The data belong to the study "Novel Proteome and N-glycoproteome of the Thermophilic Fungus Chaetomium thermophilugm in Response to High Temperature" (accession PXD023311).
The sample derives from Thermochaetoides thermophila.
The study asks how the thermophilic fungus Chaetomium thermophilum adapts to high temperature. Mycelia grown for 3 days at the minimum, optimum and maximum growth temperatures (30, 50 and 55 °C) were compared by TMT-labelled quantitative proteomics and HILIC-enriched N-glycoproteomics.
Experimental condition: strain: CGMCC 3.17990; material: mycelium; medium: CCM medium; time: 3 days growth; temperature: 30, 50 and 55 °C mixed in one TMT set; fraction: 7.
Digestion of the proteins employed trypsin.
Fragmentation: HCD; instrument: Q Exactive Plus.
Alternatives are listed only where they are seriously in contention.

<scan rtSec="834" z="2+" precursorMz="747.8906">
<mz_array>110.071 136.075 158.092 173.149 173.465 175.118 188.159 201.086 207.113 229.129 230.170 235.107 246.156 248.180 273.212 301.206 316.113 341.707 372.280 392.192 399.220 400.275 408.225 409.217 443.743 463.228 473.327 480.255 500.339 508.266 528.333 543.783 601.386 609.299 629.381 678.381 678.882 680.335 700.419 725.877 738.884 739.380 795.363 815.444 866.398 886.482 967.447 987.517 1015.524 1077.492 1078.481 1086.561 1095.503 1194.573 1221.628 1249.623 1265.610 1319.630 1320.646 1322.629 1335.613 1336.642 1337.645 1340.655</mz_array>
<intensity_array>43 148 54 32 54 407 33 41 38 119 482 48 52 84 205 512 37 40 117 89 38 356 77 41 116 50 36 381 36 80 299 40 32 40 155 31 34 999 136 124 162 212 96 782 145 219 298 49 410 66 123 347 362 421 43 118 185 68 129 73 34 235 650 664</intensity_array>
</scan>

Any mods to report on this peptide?
Yes: a TMT 6/10/11-plex tag on the N-terminus.

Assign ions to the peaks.
136.075  immonium Y
158.092  y1-17
175.118  y1
201.086  int(AE)
207.113  int(AY-28)
229.129  y2-17
230.170  intact tag
235.107  int(AY)
246.156  y2
273.212  a1
301.206  b1
316.113  int(DAE)
372.280  a2
392.192  y3-17
400.275  b2
409.217  y3
463.228  y4-17
480.255  y4
500.339  a3
528.333  b3
601.386  a4
609.299  y5
629.381  b4
680.335  y6
700.419  b5
738.884  p-18^2
739.380  p-17^2
795.363  y7
815.444  b6
866.398  y8
886.482  b7
967.447  y9
1015.524  b8
1077.492  y10-18
1078.481  y10-17
1086.561  b9
1095.503  y10
1194.573  y11
1221.628  a10
1249.623  b10

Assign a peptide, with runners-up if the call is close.
1. [+229.1629]-AVQTADAEAYAR, probability 99%